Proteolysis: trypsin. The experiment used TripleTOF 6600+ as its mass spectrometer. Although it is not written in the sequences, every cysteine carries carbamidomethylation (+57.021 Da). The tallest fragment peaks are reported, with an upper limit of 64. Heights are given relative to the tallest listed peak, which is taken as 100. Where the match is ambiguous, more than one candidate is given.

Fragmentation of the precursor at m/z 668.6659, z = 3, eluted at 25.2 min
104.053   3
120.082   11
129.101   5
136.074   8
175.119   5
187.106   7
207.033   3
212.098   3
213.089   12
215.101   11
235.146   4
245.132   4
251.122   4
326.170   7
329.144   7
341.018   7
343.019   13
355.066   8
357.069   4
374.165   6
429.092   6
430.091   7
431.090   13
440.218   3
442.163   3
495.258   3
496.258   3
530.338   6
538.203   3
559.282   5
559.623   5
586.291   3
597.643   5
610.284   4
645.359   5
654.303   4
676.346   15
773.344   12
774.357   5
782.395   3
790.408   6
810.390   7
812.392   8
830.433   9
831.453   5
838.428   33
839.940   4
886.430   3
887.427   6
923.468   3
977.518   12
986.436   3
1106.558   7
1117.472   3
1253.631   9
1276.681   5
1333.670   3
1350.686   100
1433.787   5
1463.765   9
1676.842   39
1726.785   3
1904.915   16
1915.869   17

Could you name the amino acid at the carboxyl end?
That is arginine (R).

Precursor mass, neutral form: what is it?
In daltons, 2002.976, from (m/z − 1.00728) × 3.

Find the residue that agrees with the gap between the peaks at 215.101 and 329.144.
Measured gap 114.043 versus residue mass 114.043: a match to asparagine (N).

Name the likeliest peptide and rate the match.
VDNPDIPFEFNADNLKR
Match confidence: confident
Competing matches: none

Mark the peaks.
175.119: y1, 530.338: y4, 645.359: y5, 830.433: y7, 977.518: y8, 1106.558: y9, 1253.631: y10, 1350.686: y11, 1463.765: y12, 838.428: y14²⁺, 559.282: y14³⁺, 1904.915: y16, 215.101: b2, 329.144: b3, 654.303: b6, 1333.670: y11-NH3, 886.430: y15-H2O²⁺, 187.106: a2, 213.089: internal PD, 326.170: internal PDI, 120.082: Imm-F